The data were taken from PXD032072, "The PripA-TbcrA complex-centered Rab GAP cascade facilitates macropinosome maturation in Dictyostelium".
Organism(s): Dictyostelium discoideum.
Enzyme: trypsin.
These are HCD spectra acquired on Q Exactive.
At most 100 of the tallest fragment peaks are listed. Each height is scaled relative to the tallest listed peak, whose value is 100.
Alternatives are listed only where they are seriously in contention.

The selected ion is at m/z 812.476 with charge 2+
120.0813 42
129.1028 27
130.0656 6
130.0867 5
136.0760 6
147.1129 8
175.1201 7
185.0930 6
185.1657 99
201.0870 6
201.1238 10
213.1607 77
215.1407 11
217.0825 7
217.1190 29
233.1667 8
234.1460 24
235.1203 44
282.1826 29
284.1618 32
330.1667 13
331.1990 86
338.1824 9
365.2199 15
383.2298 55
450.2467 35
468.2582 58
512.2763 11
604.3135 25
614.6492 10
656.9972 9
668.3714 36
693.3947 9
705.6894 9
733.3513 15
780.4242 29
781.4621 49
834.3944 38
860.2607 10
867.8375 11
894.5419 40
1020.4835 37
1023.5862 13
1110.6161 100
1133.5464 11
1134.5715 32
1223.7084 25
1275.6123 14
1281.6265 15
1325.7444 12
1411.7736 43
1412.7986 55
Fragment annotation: 129.1028 y1-H2O, 130.0867 y1-NH3, 147.1129 y1, 185.0930 int. PS, 185.1657 a2, 201.1238 int. IS, 213.1607 b2, 215.1407 int. TI, 217.0825 int. SE, 217.1190 y2-NH3, 234.1460 y2, 235.1203 int. HP, 282.1826 b3-H2O, 330.1667 int. ISE, 331.1990 y3, 338.1824 int. SIH, 383.2298 b4-H2O, 450.2467 y4-H2O, 468.2582 y4, 668.3714 y6, 781.4621 y7, 894.5419 y8, 1023.5862 y9, 1110.6161 y10, 1223.7084 y11, 1411.7736 y13
Proposed sequence: VISTISELLSIHPSK (high)
Elemental formula: C73H126N18O23 | Monoisotopic mass: 1622.9243 Da | Matched intensity: 67% | Bond coverage: 11 of 14 | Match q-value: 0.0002 | Precursor neutral mass: 1622.937 Da